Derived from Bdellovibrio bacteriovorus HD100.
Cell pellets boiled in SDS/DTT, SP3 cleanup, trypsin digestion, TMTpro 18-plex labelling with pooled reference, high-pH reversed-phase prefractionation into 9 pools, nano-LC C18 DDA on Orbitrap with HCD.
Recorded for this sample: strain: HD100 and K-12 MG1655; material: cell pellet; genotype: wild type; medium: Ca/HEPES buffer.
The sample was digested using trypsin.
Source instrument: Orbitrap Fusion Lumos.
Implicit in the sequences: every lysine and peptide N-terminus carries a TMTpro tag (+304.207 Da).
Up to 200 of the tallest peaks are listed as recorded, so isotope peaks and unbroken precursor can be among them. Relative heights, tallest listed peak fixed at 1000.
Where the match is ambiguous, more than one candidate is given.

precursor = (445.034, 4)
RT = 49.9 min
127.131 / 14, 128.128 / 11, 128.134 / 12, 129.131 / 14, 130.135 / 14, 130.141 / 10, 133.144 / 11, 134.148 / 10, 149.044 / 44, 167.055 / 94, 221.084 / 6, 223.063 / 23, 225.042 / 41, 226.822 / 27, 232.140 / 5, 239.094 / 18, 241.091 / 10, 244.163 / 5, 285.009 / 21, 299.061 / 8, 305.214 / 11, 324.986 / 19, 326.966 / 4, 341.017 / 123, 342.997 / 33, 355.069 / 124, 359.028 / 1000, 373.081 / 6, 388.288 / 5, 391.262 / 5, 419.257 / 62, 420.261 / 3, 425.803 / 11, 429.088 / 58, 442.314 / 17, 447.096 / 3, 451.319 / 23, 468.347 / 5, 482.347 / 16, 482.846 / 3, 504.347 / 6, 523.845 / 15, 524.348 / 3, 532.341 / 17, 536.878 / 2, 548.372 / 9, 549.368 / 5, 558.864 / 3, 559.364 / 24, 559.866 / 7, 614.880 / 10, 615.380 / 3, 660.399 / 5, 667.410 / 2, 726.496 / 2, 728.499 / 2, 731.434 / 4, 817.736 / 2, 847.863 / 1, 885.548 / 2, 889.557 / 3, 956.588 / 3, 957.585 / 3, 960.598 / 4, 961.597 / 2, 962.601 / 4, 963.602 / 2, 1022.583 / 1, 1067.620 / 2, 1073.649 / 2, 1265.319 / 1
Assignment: NIQAYKK, strong
Share of listed intensity explained: 15% | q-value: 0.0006
What each peak is:
- reporter ion, 127.13
- reporter ion, 128.13
- reporter ion, 128.13
- reporter ion, 129.13
- reporter ion, 130.14
- reporter ion, 130.14
- reporter ion, 133.14
- reporter ion, 134.15
- cleaved tag, 305.21
- a1, 391.26
- b1, 419.26
- b1 13C, 420.26
- y2++, 442.31
- y1, 451.32
- a2, 504.35
- y3++, 523.85
- y3++ 13C, 524.35
- b2, 532.34
- y4++, 559.36
- y4++ 13C, 559.87
- y5-NH3++, 614.88
- y5-NH3++ 13C, 615.38
- b3, 660.40
- b4, 731.43